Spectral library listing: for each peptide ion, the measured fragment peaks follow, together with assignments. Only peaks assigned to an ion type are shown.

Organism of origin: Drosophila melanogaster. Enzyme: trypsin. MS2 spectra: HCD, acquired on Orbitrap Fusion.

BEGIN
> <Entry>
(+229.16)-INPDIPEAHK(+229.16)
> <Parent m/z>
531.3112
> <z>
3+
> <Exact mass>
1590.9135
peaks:
<110.071, 20.8> immonium H
<199.108, 7.6> internal PE-CO
<212.103, 6.5> internal NP
<213.087, 6.2> internal PD
<227.102, 10.1> internal PE
<230.169, 49.5> whole tag
<257.170, 15.1> y2(2+)
<292.689, 9.6> y3(2+)
<315.259, 8.5> a1
<343.254, 12.5> b1
<376.275, 58.8> y1
<405.737, 19.2> y5(2+)
<457.297, 56.1> b2
<513.335, 25.9> y2
<554.349, 4.9> b3
<584.371, 27.8> y3
<669.376, 100.0> b4
<695.404, 4.1> y4-H2O
<713.412, 14.6> y4
<754.465, 6.2> a5
<782.462, 18.1> b5
<810.466, 17.9> y5
END
Confidence in the match: 99%

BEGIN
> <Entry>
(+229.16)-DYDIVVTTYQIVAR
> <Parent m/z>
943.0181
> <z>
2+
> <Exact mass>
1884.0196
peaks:
<112.087, 16.1> immonium R-NH3
<136.075, 48.2> immonium Y
<158.092, 22.3> y1-NH3
<175.119, 71.0> y1
<230.170, 100.0> whole tag
<345.197, 36.5> b1
<623.289, 61.3> b3
<736.369, 56.8> b4
<835.433, 37.8> b5
<934.507, 22.2> b6
<1262.742, 24.2> y11
<1377.767, 26.0> y12
END
Confidence in the match: 99%

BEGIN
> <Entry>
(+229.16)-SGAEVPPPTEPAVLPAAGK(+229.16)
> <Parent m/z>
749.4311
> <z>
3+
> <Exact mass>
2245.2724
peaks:
<141.102, 17.4> internal PA-CO
<169.097, 40.9> internal PA
<230.170, 29.5> whole tag
<268.165, 20.1> internal PAV
<336.715, 10.0> y5(2+)
<376.276, 5.8> y1
<425.202, 10.7> internal PPTE
<433.297, 17.9> y2
<445.260, 5.5> b3
<504.334, 22.1> y3
<522.255, 19.9> internal PPPTE
<546.308, 8.4> a4
<574.303, 50.9> b4
<575.371, 17.3> y4
<645.376, 12.0> a5
<655.361, 4.9> b5-H2O
<672.424, 91.3> y5
<673.371, 100.0> b5
<770.425, 11.4> b6
<785.508, 10.4> y6
<1194.621, 7.0> b10
<1195.624, 7.0> b10 13C
END
Confidence in the match: 99%

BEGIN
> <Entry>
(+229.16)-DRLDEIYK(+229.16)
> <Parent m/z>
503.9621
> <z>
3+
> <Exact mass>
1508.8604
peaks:
<136.075, 39.6> immonium Y
<230.170, 100.0> whole tag
<251.153, 25.6> b2(2+)
<345.197, 12.3> b1
<365.208, 99.5> b4(2+)
<376.275, 93.7> y1
<429.729, 28.1> b5(2+)
<484.272, 19.9> b2-NH3
<539.339, 74.0> y2
<583.342, 10.4> y7(2+)
<652.423, 13.5> y3
<712.381, 41.5> b4-NH3
<729.410, 15.7> b4
<781.465, 15.3> y4
<841.426, 29.2> b5-NH3
<858.450, 10.7> b5
END
Confidence in the match: 99%

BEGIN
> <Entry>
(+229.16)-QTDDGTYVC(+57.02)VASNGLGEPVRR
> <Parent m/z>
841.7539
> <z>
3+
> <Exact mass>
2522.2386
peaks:
<112.087, 18.9> immonium R-NH3
<133.043, 21.5> immonium C(cam)
<136.076, 100.0> immonium Y
<175.119, 59.2> y1
<230.170, 41.8> whole tag
<264.174, 42.0> y4(2+)
<358.229, 17.7> b1
<442.259, 9.3> y8(2+)
<510.315, 20.6> y4-NH3
<527.339, 15.6> y4
<574.304, 13.6> b3
<689.330, 31.5> b4
<696.378, 13.3> y6-NH3
<707.863, 10.7> y13(2+)
<819.407, 9.1> a6
<829.388, 30.1> b6-H2O
<835.750, 9.3> prec-H2O(3+)
<847.398, 78.8> b6
<917.963, 51.9> y17(2+)
<975.478, 11.9> y18(2+)
<1010.461, 58.1> b7
<1067.558, 26.7> y10-NH3
<1084.585, 9.5> y10
<1109.531, 32.1> b8
<1138.596, 25.2> y11-NH3
<1237.659, 11.2> y12-NH3
<1269.564, 14.2> b9
<1397.694, 23.0> y13-NH3
END
Confidence in the match: 99%